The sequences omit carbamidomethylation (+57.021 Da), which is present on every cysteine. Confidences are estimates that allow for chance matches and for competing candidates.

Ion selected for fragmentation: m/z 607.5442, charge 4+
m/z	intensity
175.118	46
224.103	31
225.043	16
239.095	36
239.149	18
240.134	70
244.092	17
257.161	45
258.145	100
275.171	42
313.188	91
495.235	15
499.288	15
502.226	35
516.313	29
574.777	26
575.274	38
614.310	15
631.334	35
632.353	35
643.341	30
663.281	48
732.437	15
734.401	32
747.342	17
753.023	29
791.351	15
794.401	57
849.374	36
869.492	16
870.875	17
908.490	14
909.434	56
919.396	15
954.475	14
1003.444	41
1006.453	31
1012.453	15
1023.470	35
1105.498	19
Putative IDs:
* [Carbamyl]-KSVEDRFDQQKNDYDQLQK (prob. 90%)
PTMs: carbamylation on the N-terminus
Precursor error: +0.6 ppm
Explained intensity: 41%
Bond coverage: 6 of 18
Protein: Desmoplakin (DSP, P15924)
Location: 1126-1144
Taxon: Homo sapiens
Observed mass: 2426.148 Da
Fragment assignments: y2-H2O at 257.161 | y2-NH3 at 258.145 | y2 at 275.171 | y4-NH3 at 499.288 | b8-NH3^2 at 502.226 | y4 at 516.313 | y5-NH3 at 614.310 | y5 at 631.334 | y6 at 794.401 | y7 at 909.434 | b8-NH3 at 1003.444 | y8-NH3 at 1006.453 | y8 at 1023.470

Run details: The sample derives from Homo sapiens. Protein digestion was performed with trypsin. Peptide fragmentation: HCD.